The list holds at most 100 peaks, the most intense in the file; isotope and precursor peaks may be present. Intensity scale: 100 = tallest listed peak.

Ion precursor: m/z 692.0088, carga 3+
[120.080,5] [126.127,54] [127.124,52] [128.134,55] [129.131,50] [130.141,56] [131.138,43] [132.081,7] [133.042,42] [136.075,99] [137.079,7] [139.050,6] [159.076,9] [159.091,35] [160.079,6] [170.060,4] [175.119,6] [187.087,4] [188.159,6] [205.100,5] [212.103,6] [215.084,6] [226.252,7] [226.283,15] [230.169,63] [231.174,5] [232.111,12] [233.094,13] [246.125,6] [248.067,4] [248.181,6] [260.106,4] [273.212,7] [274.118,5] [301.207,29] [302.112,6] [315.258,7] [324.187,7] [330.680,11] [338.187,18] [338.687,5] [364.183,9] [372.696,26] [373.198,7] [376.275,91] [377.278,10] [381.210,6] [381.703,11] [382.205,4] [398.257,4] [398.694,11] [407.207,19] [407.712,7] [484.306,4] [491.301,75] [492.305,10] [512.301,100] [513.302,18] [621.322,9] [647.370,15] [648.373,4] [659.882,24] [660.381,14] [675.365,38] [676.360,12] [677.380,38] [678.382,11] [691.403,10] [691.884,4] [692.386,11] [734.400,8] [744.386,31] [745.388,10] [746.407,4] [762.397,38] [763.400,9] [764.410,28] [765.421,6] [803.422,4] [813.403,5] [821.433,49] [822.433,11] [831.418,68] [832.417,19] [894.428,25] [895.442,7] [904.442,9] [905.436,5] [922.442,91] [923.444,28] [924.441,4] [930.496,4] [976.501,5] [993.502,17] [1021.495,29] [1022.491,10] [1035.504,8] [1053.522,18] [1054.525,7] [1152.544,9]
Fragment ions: 376.275 = y1 +K(+229.16); 491.301 = y2 +D; 677.380 = y3 +W; 764.410 = y4 +S; 821.433 = y5 +G; 1053.522 = y7 +MT; 301.207 = b1 +(+229.16)-A; 398.257 = b2 +P; 512.301 = b3 +N; 675.365 = b4 +Y; 762.397 = b5 +S; 1021.495 = b7 +C(+57.02)V; 1152.544 = b8 +M; 330.680 = y3-17^2; 746.407 = y4-18; 803.422 = y5-18; 1035.504 = y7-18; 744.386 = b5-18; 273.212 = a1; 484.306 = a3; 647.370 = a4; 734.400 = a5; 993.502 = a7; 159.076 = internal TG; 205.100 = internal MT-28; 212.103 = internal PN; 215.084 = internal MT-18; 232.111 = internal C(+57.02)V-28; 233.094 = internal MT; 246.125 = internal SW-28; 248.067 = internal SC(+57.02); 260.106 = internal C(+57.02)V; 274.118 = internal SW; 302.112 = internal WD; 133.042 = imm. C(cam); 136.075 = imm. Y; 159.091 = imm. W; 230.169 = whole tag; 126.127 = reporter ion; 127.124 = reporter ion; 128.134 = reporter ion; 129.131 = reporter ion; 130.141 = reporter ion; 131.138 = reporter ion; 137.079 = imm. Y iso1; 231.174 = whole tag iso1; 377.278 = y1 iso1; 492.305 = y2 iso1; 513.302 = b3 iso1; 648.373 = a4 iso1; 678.382 = y3 iso1; 745.388 = b5-18 iso1; 763.400 = b5 iso1; 822.433 = y5 iso1; 1022.491 = b7 iso1; 1054.525 = y7 iso1
Rank 1: (+229.16)-APNYSC(+57.02)VMTGSWDK(+229.16)
Confidence in the match: 99%
Also possible: none found
PTMs: a TMT 6/10/11-plex tag on the N-terminus, carbamidomethylation on C6 and a TMT 6/10/11-plex tag on K14
Precursor error: -0.9 ppm
Share of listed intensity explained: 71%
Bonds covered: 12 of 13
From protein: mRNA export factor RAE1 (RAE1, P78406)
Protein's organism: Homo sapiens
Neutral mass: 2073.005 Da
Order not shown by the fragments: C6-V7

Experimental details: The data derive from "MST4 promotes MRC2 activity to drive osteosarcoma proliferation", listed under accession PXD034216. The biological material was derived from Homo sapiens. Recorded for this sample: strain: SaOS-2; material: osteosarcoma cells; tmt mix: MST4 overexpression and empty vector control, three replicates each. Proteolysis was carried out with trypsin. For these measurements the instrument was Orbitrap Fusion and fragmentation was done by HCD.